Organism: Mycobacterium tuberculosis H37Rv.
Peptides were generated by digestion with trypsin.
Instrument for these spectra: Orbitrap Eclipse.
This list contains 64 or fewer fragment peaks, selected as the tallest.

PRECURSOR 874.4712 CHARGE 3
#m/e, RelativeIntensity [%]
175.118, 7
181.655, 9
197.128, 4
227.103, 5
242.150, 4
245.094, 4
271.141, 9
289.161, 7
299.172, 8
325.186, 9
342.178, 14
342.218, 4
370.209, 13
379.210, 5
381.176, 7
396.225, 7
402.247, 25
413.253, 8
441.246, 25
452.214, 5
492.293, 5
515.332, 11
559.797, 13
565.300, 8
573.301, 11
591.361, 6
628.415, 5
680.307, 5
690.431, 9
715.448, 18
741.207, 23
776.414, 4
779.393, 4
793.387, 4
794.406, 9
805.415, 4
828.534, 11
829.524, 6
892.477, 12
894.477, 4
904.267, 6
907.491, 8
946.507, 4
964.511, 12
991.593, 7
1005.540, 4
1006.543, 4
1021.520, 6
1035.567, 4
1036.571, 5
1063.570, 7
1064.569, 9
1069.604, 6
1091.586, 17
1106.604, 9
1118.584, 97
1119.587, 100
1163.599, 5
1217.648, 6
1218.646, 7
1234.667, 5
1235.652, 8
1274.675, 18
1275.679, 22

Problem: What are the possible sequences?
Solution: AAVGAAPPADALTGALGVPESDVVIFGR
Conf.: almost certain, 99%

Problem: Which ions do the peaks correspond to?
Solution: 175.118 -> y1, 242.150 -> b3, 299.172 -> b4, 370.209 -> b5, 379.210 -> y3, 381.176 -> int PPAD, 413.253 -> a6, 441.246 -> b6, 452.214 -> int PPADA, 492.293 -> y4, 559.797 -> y10 2+, 565.300 -> int PPADAL, 591.361 -> y5, 690.431 -> y6, 1005.540 -> b12, 1006.543 -> b12 isotope, 1021.520 -> y9, 1118.584 -> y10, 1119.587 -> y10 isotope, 1163.599 -> b14, 1217.648 -> y11, 1218.646 -> y11 isotope, 1274.675 -> y12, 1275.679 -> y27 2+

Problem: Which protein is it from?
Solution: Phosphoribosylglycinamide formyltransferase 2 (purT, P95197), residues 359 to 386.